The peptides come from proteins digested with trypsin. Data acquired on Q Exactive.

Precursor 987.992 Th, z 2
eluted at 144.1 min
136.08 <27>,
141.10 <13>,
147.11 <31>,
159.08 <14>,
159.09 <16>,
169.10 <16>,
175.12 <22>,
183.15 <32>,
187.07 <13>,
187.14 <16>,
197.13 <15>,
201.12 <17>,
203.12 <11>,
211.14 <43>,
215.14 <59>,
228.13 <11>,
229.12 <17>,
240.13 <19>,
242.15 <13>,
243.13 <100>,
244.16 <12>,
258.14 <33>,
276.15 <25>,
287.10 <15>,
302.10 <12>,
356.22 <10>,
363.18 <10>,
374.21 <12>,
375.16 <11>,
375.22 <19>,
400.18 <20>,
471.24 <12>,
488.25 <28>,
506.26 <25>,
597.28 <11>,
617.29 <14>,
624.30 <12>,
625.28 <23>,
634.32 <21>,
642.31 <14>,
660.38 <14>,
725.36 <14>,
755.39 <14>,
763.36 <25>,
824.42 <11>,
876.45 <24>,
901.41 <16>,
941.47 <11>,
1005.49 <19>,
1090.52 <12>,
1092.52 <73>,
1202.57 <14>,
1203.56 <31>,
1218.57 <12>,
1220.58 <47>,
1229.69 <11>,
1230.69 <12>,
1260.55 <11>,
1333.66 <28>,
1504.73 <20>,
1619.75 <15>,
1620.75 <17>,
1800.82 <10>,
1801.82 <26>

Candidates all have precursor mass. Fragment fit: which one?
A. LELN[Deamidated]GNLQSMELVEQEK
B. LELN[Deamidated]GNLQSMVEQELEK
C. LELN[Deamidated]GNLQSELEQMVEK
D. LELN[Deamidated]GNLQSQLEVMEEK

Option C: LELN[Deamidated]GNLQSELEQMVEK.

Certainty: firm
Identified fragments: y1 = 147.11, y2 = 276.15, y3 = 375.22, y4 = 506.26, y5 = 634.32, y6 = 763.36, y7 = 876.45, y8 = 1005.49, y9 = 1092.52, y10 = 1220.58, y11 = 1333.66, y13 = 1504.73, y14 = 1619.75, b2 = 243.13, b3 = 356.22, b4 = 471.24, b6 = 642.31, b7 = 755.39, y2-18 = 258.14, y4-18 = 488.25, y5-17 = 617.29, y10-18 = 1202.57, y10-17 = 1203.56, b6-18 = 624.30, b6-17 = 625.28, a2 = 215.14, internal-LN[Deamidated]-28 = 201.12, internal-NL = 228.13, internal-LN[Deamidated] = 229.12, internal-LQ = 242.15, internal-N[Deamidated]GN = 287.10, internal-LN[Deamidated]GN = 400.18, y14 iso1 = 1620.75